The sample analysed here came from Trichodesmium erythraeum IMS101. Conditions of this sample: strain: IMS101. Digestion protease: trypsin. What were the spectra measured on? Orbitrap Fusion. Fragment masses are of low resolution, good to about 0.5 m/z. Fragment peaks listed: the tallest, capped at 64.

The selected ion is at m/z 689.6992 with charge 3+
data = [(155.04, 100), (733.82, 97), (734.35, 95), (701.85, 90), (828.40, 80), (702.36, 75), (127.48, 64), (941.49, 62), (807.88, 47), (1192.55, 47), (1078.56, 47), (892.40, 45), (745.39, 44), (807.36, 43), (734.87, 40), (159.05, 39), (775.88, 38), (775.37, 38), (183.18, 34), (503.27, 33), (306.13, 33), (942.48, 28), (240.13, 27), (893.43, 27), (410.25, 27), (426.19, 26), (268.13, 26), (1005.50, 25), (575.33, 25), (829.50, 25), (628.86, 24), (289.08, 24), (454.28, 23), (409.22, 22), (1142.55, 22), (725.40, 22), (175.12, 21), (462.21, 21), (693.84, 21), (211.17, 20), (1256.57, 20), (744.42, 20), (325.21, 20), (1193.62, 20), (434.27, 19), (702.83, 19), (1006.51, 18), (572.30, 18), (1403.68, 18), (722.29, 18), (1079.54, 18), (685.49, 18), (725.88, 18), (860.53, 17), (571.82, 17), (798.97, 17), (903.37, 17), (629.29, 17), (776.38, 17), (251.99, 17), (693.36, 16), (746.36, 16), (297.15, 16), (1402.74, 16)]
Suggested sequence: GPIWFPINHLM(ox)IESLQR 0.99
Molecular formula: C96H147N25O24S
Mass error: -0.7 ppm
Species: Trichodesmium erythraeum
Neutral mass: 2066.076 Da
Order not shown by the fragments: G1-P2, H9-L10, I12-E13, S14-Q16
Assignments: b2 155.04, imm. W 159.05, y1 175.12, a3 240.13, b3 268.13, a4 426.19, b4 454.28, y4 503.27, y9 2+ 572.30, y10 2+ 628.86, y11 2+ 685.49, y12 2+ 733.82, y6 745.39, y6 isotope 746.36, y13 2+ 807.88, y7 892.40, y7 isotope 893.43, y8 or y16 2+ 1005.50, y9 1142.55, y10 1256.57